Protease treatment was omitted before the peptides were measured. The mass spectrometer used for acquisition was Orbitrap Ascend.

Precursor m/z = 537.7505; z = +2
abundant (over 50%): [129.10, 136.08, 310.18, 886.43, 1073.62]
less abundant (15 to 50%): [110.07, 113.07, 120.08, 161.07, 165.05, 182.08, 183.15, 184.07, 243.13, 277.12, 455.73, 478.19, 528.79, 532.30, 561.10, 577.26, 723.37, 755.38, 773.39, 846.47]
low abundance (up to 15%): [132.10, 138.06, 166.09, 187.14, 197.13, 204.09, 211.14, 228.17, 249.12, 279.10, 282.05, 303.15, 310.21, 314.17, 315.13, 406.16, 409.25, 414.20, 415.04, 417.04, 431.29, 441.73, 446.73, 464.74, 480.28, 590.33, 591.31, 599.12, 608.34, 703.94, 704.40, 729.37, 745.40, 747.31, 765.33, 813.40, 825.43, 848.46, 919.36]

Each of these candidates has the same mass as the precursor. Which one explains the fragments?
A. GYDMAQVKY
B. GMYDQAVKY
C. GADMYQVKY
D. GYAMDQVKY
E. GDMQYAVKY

B (GMYDQAVKY). Matches among the b and y ions: 5 for A, 8 for B, 4 for C, 4 for D and 5 for E.

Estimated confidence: 99%
Fragment ions: 136.08 immonium Y, 161.07 a2, 182.08 y1, 310.18 y2, 315.13 int. DQA, 409.25 y3, 414.20 int. DQAV, 478.19 int. YDQA, 480.28 y4, 591.31 y5-NH3, 608.34 y5, 723.37 y6, 747.31 b7-H2O, 765.33 b7, 886.43 y7